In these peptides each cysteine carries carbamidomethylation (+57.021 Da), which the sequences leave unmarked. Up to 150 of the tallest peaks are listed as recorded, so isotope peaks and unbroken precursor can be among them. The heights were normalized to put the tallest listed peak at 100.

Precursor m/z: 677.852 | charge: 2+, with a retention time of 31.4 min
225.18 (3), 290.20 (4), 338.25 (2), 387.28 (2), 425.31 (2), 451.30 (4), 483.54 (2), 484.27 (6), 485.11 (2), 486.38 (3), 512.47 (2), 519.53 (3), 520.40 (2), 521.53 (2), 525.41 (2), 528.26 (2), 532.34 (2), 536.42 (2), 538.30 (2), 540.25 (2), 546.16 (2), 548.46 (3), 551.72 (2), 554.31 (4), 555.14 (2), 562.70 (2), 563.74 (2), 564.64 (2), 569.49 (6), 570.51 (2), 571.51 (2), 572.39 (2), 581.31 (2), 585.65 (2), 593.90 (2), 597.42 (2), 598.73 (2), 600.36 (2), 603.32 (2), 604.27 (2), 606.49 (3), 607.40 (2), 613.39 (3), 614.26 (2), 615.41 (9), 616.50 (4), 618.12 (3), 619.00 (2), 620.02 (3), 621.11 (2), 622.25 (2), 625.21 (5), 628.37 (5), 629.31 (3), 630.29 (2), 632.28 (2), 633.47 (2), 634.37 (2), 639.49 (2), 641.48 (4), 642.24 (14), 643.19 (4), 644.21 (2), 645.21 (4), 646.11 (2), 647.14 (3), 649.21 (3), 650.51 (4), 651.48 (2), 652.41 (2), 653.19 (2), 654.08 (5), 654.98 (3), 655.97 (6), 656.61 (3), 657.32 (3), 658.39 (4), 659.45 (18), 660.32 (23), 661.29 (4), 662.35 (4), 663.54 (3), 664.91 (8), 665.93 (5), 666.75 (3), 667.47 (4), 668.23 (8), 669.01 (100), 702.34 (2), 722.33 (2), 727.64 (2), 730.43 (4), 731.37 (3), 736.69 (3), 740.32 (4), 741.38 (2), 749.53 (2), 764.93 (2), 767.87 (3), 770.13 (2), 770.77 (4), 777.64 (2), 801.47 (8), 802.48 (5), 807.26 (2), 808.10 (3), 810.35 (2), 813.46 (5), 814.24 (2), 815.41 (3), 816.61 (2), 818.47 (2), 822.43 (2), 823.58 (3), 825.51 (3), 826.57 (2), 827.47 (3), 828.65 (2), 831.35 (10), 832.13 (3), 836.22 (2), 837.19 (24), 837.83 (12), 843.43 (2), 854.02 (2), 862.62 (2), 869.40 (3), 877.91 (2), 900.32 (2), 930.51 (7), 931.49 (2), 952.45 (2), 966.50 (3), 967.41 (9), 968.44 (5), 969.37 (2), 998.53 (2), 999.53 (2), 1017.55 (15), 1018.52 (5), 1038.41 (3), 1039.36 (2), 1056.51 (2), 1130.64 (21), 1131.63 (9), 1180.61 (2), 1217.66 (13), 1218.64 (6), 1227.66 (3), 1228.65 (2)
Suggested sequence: HSLSEADEVVLR
Conf.: 0.99
PTMs: none
Molecular formula: C57H95N17O21
Calculated monoisotopic mass: 1353.6888 Da
Share of listed intensity explained: 36%
Cleavages seen: 9 of 11
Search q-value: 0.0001
Source protein: Uncharacterized protein (CHLRE_12g535700v5, A0A2K3D554)
Observed mass: 1353.689 Da
Peak labels: 225.18 = b2, 387.28 = y3, 486.38 = y4, 554.31 = b5, 555.14 = b5 13C, 615.41 = y5, 616.50 = y5 13C, 669.01 = p-H2O^2, 722.33 = b7-H2O, 730.43 = y6, 731.37 = y6 13C, 740.32 = b7, 741.38 = b7 13C, 801.47 = y7, 802.48 = y7 13C, 869.40 = b8, 930.51 = y8, 931.49 = y8 13C, 1017.55 = y9, 1018.52 = y9 13C, 1130.64 = y10, 1131.63 = y10 13C, 1217.66 = y11, 1218.64 = y11 13C

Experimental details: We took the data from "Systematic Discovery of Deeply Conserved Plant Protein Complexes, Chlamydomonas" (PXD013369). The analysed material came from Chlamydomonas reinhardtii. Sample details: run type: fraction series; material: whole cells; fraction: 50. Peptides were generated by digestion with trypsin. Precursor fragmentation: CID. Expect fragment mass errors of up to 0.5 m/z.